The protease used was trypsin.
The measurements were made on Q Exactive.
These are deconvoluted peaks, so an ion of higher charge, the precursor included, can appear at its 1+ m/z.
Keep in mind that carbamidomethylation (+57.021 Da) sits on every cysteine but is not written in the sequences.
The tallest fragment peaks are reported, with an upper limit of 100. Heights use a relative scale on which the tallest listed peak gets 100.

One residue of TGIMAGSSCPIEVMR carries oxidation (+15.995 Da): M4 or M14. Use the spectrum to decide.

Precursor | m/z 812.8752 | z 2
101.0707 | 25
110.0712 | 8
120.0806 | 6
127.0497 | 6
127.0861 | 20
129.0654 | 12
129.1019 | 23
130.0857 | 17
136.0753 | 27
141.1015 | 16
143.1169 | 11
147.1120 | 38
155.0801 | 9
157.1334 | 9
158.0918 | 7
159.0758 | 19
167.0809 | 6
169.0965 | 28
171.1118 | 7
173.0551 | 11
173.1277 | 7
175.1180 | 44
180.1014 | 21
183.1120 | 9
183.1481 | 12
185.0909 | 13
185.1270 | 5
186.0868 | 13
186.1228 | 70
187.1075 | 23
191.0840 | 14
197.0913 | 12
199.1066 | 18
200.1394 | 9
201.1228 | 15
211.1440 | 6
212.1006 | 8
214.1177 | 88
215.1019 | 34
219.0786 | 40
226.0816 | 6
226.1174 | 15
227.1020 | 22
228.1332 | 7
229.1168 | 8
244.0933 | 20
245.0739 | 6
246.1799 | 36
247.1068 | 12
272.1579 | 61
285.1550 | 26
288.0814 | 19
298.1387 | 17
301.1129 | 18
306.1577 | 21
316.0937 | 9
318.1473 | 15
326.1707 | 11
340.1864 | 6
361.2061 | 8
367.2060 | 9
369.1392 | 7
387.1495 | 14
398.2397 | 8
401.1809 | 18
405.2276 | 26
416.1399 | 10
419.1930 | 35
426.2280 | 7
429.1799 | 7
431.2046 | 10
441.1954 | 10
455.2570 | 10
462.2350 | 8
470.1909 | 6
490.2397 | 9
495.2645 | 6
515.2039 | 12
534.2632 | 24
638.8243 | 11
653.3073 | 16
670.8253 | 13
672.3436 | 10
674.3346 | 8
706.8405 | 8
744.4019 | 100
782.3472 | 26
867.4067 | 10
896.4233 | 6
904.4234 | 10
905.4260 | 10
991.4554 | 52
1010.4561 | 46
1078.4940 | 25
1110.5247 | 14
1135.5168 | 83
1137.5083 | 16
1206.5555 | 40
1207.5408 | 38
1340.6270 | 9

Site: M4. Peptide: TGIM(ox)AGSSCPIEVMR. M4 accounts for y6 at 744.4019, y8 at 991.4554 and y10 at 1135.5168, which M14 cannot do.

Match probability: 99%
Identified fragments:
- y1-NH3, 158.0918
- b2, 159.0758
- y1, 175.1180
- b3, 272.1579
- y2, 306.1577
- int GIM(ox), 318.1473
- int PIE, 340.1864
- b4-H2O, 401.1809
- y3, 405.2276
- b4, 419.1930
- y4, 534.2632
- y6, 744.4019
- y7, 904.4234
- y7 13C, 905.4260
- y8, 991.4554
- y9, 1078.4940
- y10, 1135.5168
- y11, 1206.5555